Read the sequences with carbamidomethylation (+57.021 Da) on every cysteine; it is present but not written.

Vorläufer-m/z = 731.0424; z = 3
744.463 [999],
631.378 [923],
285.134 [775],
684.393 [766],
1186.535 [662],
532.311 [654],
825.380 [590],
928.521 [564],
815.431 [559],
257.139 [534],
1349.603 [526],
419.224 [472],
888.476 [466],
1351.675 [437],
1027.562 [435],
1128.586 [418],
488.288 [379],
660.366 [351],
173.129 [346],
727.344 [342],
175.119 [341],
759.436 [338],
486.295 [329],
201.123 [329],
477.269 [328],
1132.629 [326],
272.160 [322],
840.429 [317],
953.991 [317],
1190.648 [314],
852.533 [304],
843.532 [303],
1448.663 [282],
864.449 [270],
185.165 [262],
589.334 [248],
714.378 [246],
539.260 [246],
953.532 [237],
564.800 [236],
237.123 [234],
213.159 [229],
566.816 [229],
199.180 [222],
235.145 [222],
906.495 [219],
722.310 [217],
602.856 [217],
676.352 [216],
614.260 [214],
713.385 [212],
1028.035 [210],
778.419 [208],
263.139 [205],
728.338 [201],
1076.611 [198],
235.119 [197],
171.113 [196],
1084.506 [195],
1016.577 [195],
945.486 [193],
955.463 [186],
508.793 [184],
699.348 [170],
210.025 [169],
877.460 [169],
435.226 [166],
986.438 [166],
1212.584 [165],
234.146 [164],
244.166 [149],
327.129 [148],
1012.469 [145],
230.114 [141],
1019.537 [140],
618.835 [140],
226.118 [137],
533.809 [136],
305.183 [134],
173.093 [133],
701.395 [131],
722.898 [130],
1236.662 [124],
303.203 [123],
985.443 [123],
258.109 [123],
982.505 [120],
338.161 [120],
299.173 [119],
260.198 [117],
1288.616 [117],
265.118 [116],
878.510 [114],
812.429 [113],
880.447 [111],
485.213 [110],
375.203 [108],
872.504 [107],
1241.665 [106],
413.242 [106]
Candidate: HFAEELLN[Deamidated]GYKEVATNAGVK
Probability correct: 0.99
Modified residues: deamidation on N8; Chemical formula: C98H151N25O32; Calculated mass: 2190.0957 Da; Share of listed intensity explained: 26%; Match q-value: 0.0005; From protein: Putative universal stress protein SAV1710 (SAV1710, Q99TF3); Protein positions: 62-81; Measured neutral mass: 2190.105 Da; Residues the ladder does not order: H1-F2, A3-E4, N16-A17, G18-K20
Ion assignments: 257.139 = a2, 272.160 = int VAT, 285.134 = b2, 303.203 = y3, 338.161 = b3-H2O, 485.213 = b4, 488.288 = y5, 508.793 = y10^2, 589.334 = y6, 614.260 = b5, 618.835 = y12^2, 660.366 = y7, 676.352 = y13^2, 699.348 = a6, 727.344 = b6, 759.436 = y8, 812.429 = a7, 840.429 = b7, 888.476 = y9, 945.486 = y18-NH3^2, 953.991 = y18^2, 955.463 = b8, 1012.469 = b9, 1016.577 = y10, 1236.662 = y12, 1351.675 = y13

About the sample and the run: Origin (species): Staphylococcus aureus. Conditions of this sample: material: cytoplasmic proteins; method: label-free nanoLC-MS/MS. Protease: trypsin.